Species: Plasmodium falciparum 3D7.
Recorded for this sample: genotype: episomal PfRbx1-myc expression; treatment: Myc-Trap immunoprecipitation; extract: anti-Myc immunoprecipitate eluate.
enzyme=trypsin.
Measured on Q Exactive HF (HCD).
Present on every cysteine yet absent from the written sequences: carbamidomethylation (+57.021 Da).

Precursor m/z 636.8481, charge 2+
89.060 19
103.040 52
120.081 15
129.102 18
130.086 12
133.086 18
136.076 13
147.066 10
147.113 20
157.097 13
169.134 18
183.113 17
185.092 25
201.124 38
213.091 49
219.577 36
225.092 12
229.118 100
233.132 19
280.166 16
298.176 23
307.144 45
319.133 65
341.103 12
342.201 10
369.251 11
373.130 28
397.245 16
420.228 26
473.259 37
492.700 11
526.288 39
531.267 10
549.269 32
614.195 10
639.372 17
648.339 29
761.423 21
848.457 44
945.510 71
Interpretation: LDVPSLVEICK
Probability correct: 99%
Mass error: +1.7 ppm
Share of listed intensity explained: 61%
Bond coverage: 9 of 10
Observed mass: 1271.682 Da
Stretches of unproven order: L1-D2
Annotated peaks: {"y1-18": 129.102, "y1-17": 130.086, "y1": 147.113, "internal-PS-28": 157.097, "internal-PS": 185.092, "a2": 201.124, "b2": 229.118, "internal-PSL-18": 280.166, "internal-PSL": 298.176, "y2": 307.144, "internal-LVE": 342.201, "internal-VPSL": 397.245, "y3": 420.228, "y8^2": 473.259, "internal-PSLVE": 526.288, "y4": 549.269, "internal-PSLVEI": 639.372, "y5": 648.339, "y6": 761.423, "y7": 848.457, "y8": 945.510}